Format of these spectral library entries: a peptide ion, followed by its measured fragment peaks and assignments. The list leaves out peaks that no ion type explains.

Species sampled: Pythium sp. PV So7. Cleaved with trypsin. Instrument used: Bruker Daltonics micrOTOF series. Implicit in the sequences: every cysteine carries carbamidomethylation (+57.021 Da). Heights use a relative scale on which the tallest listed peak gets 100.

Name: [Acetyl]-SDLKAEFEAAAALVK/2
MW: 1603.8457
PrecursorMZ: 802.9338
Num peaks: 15
330.1619 1 a3
358.1595 1 b3
359.2708 1 y3
486.2579 1 b4
501.3370 1 y5
517.2454 1 b9^2
552.7697 2 b10^2
557.2936 3 b5
588.2914 2 b11^2
680.8934 3 y13^2
686.3442 1 b6
919.5266 4 y9
1048.5487 3 y10
1119.5997 8 y11
1604.8563 100 precursor
Probability: 99%

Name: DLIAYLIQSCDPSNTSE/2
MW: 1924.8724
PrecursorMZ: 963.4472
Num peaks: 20
336.1365 7 y3
342.2034 19 b3
413.2421 37 b4
450.1834 11 y4
576.3029 64 b5
616.2489 8 y6-H2O
634.2693 48 y6
689.3834 100 b6
749.2882 17 y7
802.4688 74 b7
909.3246 17 y8
930.5336 7 b8
978.3494 15 y9-H2O
996.3502 34 y9
1017.5773 9 b9
1106.4274 20 y10-H2O
1124.4194 42 y10
1220.4762 7 y11-NH3
1237.5070 13 y11
1350.5736 9 y12
Probability: 99%

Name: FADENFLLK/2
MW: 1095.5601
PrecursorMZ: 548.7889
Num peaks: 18
334.1447 2 b3
359.1216 9 int(DEN)
373.2780 6 y3
375.1989 4 int(NFL)
463.1815 3 b4
504.2442 3 int(ENFL)
506.1865 14 int(DENF)
520.3452 8 y4
559.2147 3 b5-H2O
577.2257 6 b5
634.3818 11 y5
724.3036 4 b6
745.4269 4 y6-H2O
763.4309 15 y6
860.4459 3 y7-H2O
878.4592 100 y7
931.4841 4 y8-H2O
949.4966 71 y8
Probability: 99%

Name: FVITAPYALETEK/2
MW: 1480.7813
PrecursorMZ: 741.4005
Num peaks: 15
360.2258 5 b3
443.2638 6 b4-H2O
461.2793 8 b4
506.2441 2 y4
514.2994 11 b5-H2O
532.3152 4 b5
618.3297 2 y11^2
619.3245 5 y5
675.3373 2 int(PYALET)
690.3651 3 y6
853.4211 1 y7
950.4805 100 y8
1021.5191 35 y9
1122.5676 45 y10
1235.6490 34 y11
Probability: 99%